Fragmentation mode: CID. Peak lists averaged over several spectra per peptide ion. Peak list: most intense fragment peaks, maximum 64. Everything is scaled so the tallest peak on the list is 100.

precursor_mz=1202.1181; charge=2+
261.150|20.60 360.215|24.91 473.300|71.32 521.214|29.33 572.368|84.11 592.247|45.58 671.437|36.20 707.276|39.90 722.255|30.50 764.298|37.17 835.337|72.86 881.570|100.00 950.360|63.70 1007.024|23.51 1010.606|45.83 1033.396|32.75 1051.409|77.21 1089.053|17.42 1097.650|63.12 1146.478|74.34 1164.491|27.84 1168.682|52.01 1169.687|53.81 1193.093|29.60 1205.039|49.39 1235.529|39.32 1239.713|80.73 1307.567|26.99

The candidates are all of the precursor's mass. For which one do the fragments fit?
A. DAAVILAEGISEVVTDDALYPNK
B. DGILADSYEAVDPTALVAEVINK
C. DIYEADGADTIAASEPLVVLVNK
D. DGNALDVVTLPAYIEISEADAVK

Best fit: C
For the b and y ions, the match counts are 1 for A, 2 for B, 19 for C and 0 for D.

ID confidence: 99%
Interpreted peaks: y2 261.150, y3 360.215, y4 473.300, b4 521.214, y5 572.368, b5 592.247, y6 671.437, b6 707.276, b7 764.298, b8 835.337, y8 881.570, b9 950.360, y9 1010.606, b10-H2O 1033.396, b10 1051.409, y10 1097.650, b11-H2O 1146.478, b11 1164.491, y11 1168.682, y11 M+1 1169.687, precursor-H2O²⁺ 1193.093, b12 1235.529, y12 1239.713